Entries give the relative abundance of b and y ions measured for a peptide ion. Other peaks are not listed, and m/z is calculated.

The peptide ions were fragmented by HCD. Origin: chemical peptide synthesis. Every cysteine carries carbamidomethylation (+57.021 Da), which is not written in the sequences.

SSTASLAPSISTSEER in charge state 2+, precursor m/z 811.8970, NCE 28
175.119 = 41 [y_1]
276.119 = 16 [b_3]
304.162 = 21 [y_2]
347.156 = 26 [b_4]
434.188 = 31 [b_5]
503.246 = 46 [y_9++]
538.765 = 16 [y_10++]
547.272 = 36 [b_6]
618.309 = 63 [b_7]
708.316 = 61 [y_6]
715.362 = 30 [b_8]
802.394 = 28 [b_9]
821.400 = 24 [y_7]
908.432 = 30 [y_8]
1005.485 = 1000 [y_9]
1076.522 = 336 [y_10]
1189.606 = 87 [y_11]
1190.590 = 23 [b_13]
1276.638 = 98 [y_12]
1347.675 = 21 [y_13]

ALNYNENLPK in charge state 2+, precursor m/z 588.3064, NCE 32
147.113 = 96 [y_1]
185.128 = 523 [b_2]
244.166 = 842 [y_2]
299.171 = 266 [b_3]
357.250 = 116 [y_3]
439.224 = 32 [y_7++]
462.235 = 26 [b_4]
471.293 = 155 [y_4]
552.788 = 14 [y_9++]
600.335 = 187 [y_5]
714.378 = 558 [y_6]
877.441 = 550 [y_7]
932.447 = 14 [b_8]
991.484 = 1000 [y_8]
1104.568 = 10 [y_9]

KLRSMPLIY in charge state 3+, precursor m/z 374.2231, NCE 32
182.081 = 1000 [y_1]
295.165 = 30 [y_2]
308.684 = 155 [b_5++]
357.210 = 459 [b_6++]
398.287 = 35 [b_3]
413.752 = 249 [b_7++]
485.319 = 24 [b_4]
616.360 = 281 [b_5]
713.413 = 58 [b_6]
826.497 = 569 [b_7]

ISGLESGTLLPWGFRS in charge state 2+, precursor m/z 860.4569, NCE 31
201.123 = 52 [b_2]
258.145 = 166 [b_3]
262.151 = 28 [y_2]
371.229 = 40 [b_4]
409.219 = 15 [y_3]
466.241 = 78 [y_4]
500.271 = 41 [b_5]
587.304 = 7 [b_6]
644.325 = 29 [b_7]
652.320 = 37 [y_5]
745.373 = 47 [b_8]
749.373 = 1000 [y_6]
858.457 = 66 [b_9]
862.457 = 266 [y_7]
971.541 = 30 [b_10]
975.541 = 132 [y_8]
1076.589 = 84 [y_9]
1133.610 = 194 [y_10]
1220.642 = 275 [y_11]
1349.685 = 163 [y_12]
1462.769 = 6 [y_13]
1519.790 = 27 [y_14]
1606.822 = 7 [y_15]

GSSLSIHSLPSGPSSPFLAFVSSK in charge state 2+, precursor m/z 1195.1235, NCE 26
321.177 = 160 [y_3]
420.245 = 95 [y_4]
567.314 = 110 [y_5]
638.351 = 147 [y_6]
682.352 = 113 [b_7]
769.384 = 187 [b_8]
882.468 = 640 [b_9]
922.981 = 164 [y_18++]
979.521 = 107 [b_10]
979.523 = 107 [y_19++]
995.556 = 79 [y_9]
1035.039 = 76 [b_21++]
1266.673 = 82 [y_12]
1507.779 = 1000 [y_15]
1707.895 = 107 [y_17]
1844.954 = 113 [y_18]

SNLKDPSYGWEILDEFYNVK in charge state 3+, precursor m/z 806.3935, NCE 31
147.113 = 440 [y_1]
202.082 = 368 [b_2]
246.181 = 286 [y_2]
315.166 = 166 [b_3]
360.224 = 471 [y_3]
481.733 = 48 [b_9++]
523.287 = 423 [y_4]
558.288 = 351 [b_5]
574.772 = 169 [b_10++]
639.293 = 351 [b_11++]
670.356 = 378 [y_5]
742.373 = 155 [b_7]
799.398 = 323 [y_6]
838.404 = 66 [y_13++]
905.436 = 371 [b_8]
914.425 = 988 [y_7]
962.458 = 817 [b_9]
1027.510 = 1000 [y_8]
1108.549 = 69 [y_18++]
1140.594 = 513 [y_9]
1148.537 = 234 [b_10]
1269.636 = 212 [y_10]
1277.580 = 290 [b_11]

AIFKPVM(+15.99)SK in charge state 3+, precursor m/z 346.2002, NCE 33
147.113 = 83 [y_1]
185.128 = 70 [b_2]
234.145 = 135 [y_2]
289.154 = 73 [y_5++]
353.202 = 54 [y_6++]
381.180 = 475 [y_3]
426.736 = 11 [y_7++]
480.249 = 147 [y_4]
577.301 = 1000 [y_5]
705.396 = 58 [y_6]
852.465 = 12 [y_7]

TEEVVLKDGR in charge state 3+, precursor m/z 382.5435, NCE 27
175.119 = 47 [y_1]
231.098 = 450 [b_2]
232.140 = 717 [y_2]
238.135 = 96 [y_4++]
294.677 = 259 [y_5++]
344.211 = 502 [y_6++]
347.167 = 513 [y_3]
360.140 = 83 [b_3]
393.745 = 446 [y_7++]
458.267 = 892 [y_8++]
459.209 = 81 [b_4]
475.262 = 774 [y_4]
522.788 = 778 [y_9++]
558.277 = 23 [b_5]
588.346 = 1000 [y_5]
687.415 = 703 [y_6]
786.483 = 151 [y_7]

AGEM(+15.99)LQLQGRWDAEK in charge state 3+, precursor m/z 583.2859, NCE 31
129.066 = 275 [b_2]
147.113 = 659 [y_1]
258.108 = 377 [b_3]
347.193 = 94 [y_3]
431.214 = 141 [y_7++]
495.244 = 126 [y_8++]
550.779 = 110 [b_10++]
551.786 = 491 [y_9++]
615.815 = 630 [y_10++]
672.357 = 1000 [y_11++]
745.875 = 766 [y_12++]
810.396 = 143 [y_13++]
838.907 = 342 [y_14++]
1102.564 = 145 [y_9]

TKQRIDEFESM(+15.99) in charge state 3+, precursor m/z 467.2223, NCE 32
166.053 = 1000 [y_1]
230.150 = 80 [b_2]
253.085 = 215 [y_2]
371.714 = 112 [b_6++]
436.235 = 137 [b_7++]
509.769 = 173 [b_8++]
574.291 = 77 [b_9++]
617.807 = 28 [b_10++]
627.394 = 39 [b_5]
742.421 = 130 [b_6]
871.463 = 212 [b_7]
1018.532 = 74 [b_8]

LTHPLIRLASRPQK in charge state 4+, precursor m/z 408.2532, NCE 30
147.113 = 88 [y_1]
215.139 = 49 [b_2]
352.198 = 21 [b_3]
372.224 = 22 [y_3]
394.587 = 7 [y_10+++]
426.938 = 475 [y_11+++]
452.614 = 7 [b_12+++]
472.625 = 146 [y_12+++]
478.293 = 11 [y_8++]
495.300 = 9 [b_13+++]
528.325 = 13 [y_4]
534.835 = 149 [y_9++]
591.378 = 268 [y_10++]
615.357 = 19 [y_5]
639.904 = 1000 [y_11++]
686.394 = 18 [y_6]
799.478 = 13 [y_7]

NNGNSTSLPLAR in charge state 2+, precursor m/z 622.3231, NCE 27
175.119 = 76 [y_1]
229.093 = 380 [b_2]
246.156 = 67 [y_2]
286.115 = 124 [b_3]
359.240 = 34 [y_3]
400.158 = 104 [b_4]
456.293 = 1000 [y_4]
487.190 = 73 [b_5]
565.302 = 40 [y_11++]
569.377 = 226 [y_5]
656.409 = 522 [y_6]
757.457 = 439 [y_7]
788.353 = 16 [b_8]
844.489 = 492 [y_8]
958.532 = 322 [y_9]
1015.553 = 582 [y_10]

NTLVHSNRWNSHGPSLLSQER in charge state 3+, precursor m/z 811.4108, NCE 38
175.119 = 606 [y_1]
216.098 = 978 [b_2]
329.182 = 483 [b_3]
428.250 = 178 [b_4]
432.220 = 46 [y_3]
519.252 = 232 [y_4]
562.296 = 44 [y_10++]
565.309 = 51 [b_5]
632.336 = 225 [y_5]
745.420 = 60 [y_6]
766.384 = 50 [b_7]
832.452 = 67 [y_7]
890.945 = 57 [y_15++]
929.505 = 614 [y_8]
934.462 = 350 [y_16++]
986.527 = 1000 [y_9]
1002.991 = 604 [y_17++]
1052.525 = 230 [y_18++]
1123.585 = 71 [y_10]
1210.617 = 48 [y_11]